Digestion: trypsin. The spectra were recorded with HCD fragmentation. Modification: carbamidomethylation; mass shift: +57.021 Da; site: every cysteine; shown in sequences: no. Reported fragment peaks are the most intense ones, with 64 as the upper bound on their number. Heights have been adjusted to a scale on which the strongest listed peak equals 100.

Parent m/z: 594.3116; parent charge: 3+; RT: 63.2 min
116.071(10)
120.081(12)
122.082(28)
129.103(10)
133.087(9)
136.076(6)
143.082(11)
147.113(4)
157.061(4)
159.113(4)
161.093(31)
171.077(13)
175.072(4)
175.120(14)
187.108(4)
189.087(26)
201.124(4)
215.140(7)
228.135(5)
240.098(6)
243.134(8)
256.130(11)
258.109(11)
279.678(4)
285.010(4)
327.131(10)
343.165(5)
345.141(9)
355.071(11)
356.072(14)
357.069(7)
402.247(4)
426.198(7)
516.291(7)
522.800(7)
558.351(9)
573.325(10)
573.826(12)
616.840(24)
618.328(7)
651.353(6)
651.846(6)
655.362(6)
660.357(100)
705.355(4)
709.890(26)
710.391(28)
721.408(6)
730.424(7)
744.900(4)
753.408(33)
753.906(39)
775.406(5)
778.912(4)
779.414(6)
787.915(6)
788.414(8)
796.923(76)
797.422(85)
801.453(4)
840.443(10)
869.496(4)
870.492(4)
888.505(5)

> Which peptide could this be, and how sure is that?
TSSSVSSTSATINGGLRR
How sure: 0.99
Also possible: -

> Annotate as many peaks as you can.
int(SS-H2O) 157.06, int(SV-CO) 159.11, a2 161.09, b2-H2O 171.08, int(SS) 175.07, y1 175.12, int(SV) 187.11, b2 189.09, int(TI) 215.14, int(IN) 228.14, b3-H2O 258.11, y5++ 279.68, b4-H2O 345.14, y10++ 522.80, y5 558.35, y11++ 573.33, y11++ isotope 573.83, y12++ 616.84, y13-H2O++ 651.35, y13-NH3++ 651.85, y6-NH3 655.36, y13++ 660.36, y14++ 709.89, y14++ isotope 710.39, y15-NH3++ 744.90, y15++ 753.41, y15++ isotope 753.91, y16-H2O++ 787.92, y16-NH3++ 788.41, y16++ 796.92, y16++ isotope 797.42, y17++ 840.44, y8-NH3 869.50, y8-NH3 isotope 870.49